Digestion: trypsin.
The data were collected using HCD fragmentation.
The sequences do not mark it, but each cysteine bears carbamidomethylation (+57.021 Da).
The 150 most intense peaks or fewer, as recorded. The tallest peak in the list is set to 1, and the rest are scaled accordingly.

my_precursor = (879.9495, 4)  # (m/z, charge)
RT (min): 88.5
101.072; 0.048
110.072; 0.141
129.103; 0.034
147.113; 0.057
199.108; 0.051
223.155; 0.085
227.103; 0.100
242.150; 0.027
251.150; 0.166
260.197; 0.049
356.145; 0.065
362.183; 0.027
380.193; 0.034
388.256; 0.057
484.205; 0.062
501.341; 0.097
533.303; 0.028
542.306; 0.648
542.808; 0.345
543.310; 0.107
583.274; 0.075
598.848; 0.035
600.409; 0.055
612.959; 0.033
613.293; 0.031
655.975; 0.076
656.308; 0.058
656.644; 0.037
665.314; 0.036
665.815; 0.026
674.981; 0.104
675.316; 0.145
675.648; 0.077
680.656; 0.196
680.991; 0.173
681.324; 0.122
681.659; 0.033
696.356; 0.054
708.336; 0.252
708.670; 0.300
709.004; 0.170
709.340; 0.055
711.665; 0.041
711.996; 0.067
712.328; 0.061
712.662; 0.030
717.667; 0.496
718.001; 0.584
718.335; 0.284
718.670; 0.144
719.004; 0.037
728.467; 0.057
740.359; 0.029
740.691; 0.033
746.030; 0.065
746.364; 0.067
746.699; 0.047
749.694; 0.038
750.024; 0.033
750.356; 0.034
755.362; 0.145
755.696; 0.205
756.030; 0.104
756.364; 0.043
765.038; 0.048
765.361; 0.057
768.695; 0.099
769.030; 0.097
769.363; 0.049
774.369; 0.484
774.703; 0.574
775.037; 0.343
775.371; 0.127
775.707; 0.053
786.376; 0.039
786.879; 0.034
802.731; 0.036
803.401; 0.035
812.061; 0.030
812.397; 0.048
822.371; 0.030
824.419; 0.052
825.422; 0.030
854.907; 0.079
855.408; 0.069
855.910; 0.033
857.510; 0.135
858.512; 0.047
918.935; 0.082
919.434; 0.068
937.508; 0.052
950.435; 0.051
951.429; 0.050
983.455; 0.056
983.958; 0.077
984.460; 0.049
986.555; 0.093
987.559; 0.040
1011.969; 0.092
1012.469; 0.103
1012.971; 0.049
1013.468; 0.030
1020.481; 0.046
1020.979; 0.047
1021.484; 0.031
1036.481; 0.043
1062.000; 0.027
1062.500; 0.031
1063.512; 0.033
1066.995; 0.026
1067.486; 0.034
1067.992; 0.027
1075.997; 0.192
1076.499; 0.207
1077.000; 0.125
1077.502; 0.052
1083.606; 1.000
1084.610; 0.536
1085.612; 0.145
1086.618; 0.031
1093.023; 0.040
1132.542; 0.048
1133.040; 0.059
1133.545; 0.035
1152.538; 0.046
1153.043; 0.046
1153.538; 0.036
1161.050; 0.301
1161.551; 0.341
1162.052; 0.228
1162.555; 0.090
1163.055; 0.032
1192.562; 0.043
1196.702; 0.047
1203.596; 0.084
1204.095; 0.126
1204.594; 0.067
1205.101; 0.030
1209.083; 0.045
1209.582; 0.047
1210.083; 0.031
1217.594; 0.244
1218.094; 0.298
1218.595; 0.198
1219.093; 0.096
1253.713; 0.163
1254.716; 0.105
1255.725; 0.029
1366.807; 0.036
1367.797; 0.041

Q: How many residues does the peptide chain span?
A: A total of 30 residues.

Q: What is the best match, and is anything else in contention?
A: HLEQQEGQLEHLEHQEGQLGLPEQ(deam)QVLQLK (95%)

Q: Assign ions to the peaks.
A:
- 147.113: y1
- 260.197: y2
- 388.256: y3
- 501.341: y4
- 600.409: y5
- 728.467: y6
- 857.510: y7
- 986.555: y8
- 1083.606: y9
- 542.306: y9²⁺
- 598.848: y10²⁺
- 1253.713: y11
- 1366.807: y12
- 251.150: b2
- 380.193: b3
- 822.371: b7
- 950.435: b8
- 1063.512: b9
- 1192.562: b10
- 665.314: b11²⁺
- 786.376: b13²⁺
- 854.907: b14²⁺
- 918.935: b15²⁺
- 612.959: b15³⁺
- 983.455: b16²⁺
- 655.975: b16³⁺
- 1011.969: b17²⁺
- 674.981: b17³⁺
- 1075.997: b18²⁺
- 717.667: b18³⁺
- 1132.542: b19²⁺
- 755.362: b19³⁺
- 1161.050: b20²⁺
- 774.369: b20³⁺
- 1217.594: b21²⁺
- 812.061: b21³⁺
- 129.103: y1-H2O
- 533.303: y9-H2O²⁺
- 362.183: b3-H2O
- 1066.995: b18-H2O²⁺
- 1152.538: b20-NH3²⁺
- 1209.083: b21-NH3²⁺
- 223.155: a2
- 199.108: internal PE-CO
- 227.103: internal PE
- 242.150: internal QL
- 356.145: internal PEQ(deam)
- 484.205: internal PEQ(deam)Q
- 583.274: internal PEQ(deam)QV
- 696.356: internal PEQ(deam)QVL
- 101.072: immonium Q
- 110.072: immonium H
- 542.808: y9²⁺ 13C
- 543.310: y9²⁺ 13C2
- 613.293: b15³⁺ 13C
- 656.308: b16³⁺ 13C
- 656.644: b16³⁺ 13C2
- 665.815: b11²⁺ 13C
- 675.316: b17³⁺ 13C
- 675.648: b17³⁺ 13C2
- 718.001: b18³⁺ 13C
- 718.335: b18³⁺ 13C2
- 718.670: b18³⁺ 13C3
- 755.696: b19³⁺ 13C
- 756.030: b19³⁺ 13C2
- 756.364: b19³⁺ 13C3
- 774.703: b20³⁺ 13C
- 775.037: b20³⁺ 13C2
- 775.371: b20³⁺ 13C3
- 786.879: b13²⁺ 13C
- 812.397: b21³⁺ 13C
- 855.408: b14²⁺ 13C
- 855.910: b14²⁺ 13C2
- 858.512: y7 13C
- 919.434: b15²⁺ 13C
- 983.958: b16²⁺ 13C
- 984.460: b16²⁺ 13C2
- 987.559: y8 13C
- 1012.469: b17²⁺ 13C
- 1012.971: b17²⁺ 13C2
- 1013.468: b17²⁺ 13C3
- 1076.499: b18²⁺ 13C
- 1077.000: b18²⁺ 13C2
- 1077.502: b18²⁺ 13C3
- 1084.610: y9 13C
- 1085.612: y9 13C2
- 1086.618: y9 13C3
- 1133.040: b19²⁺ 13C
- 1133.545: b19²⁺ 13C2
- 1153.043: b20-NH3²⁺ 13C
- 1153.538: b20-NH3²⁺ 13C2
- 1161.551: b20²⁺ 13C
- 1162.052: b20²⁺ 13C2
- 1162.555: b20²⁺ 13C3
- 1209.582: b21-NH3²⁺ 13C
- 1210.083: b21-NH3²⁺ 13C2
- 1218.094: b21²⁺ 13C
- 1218.595: b21²⁺ 13C2
- 1219.093: b21²⁺ 13C3
- 1254.716: y11 13C
- 1255.725: y11 13C2

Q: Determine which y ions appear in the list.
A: y1, y2, y3, y4, y5, y6, y7, y8, y9, y10, y11 and y12.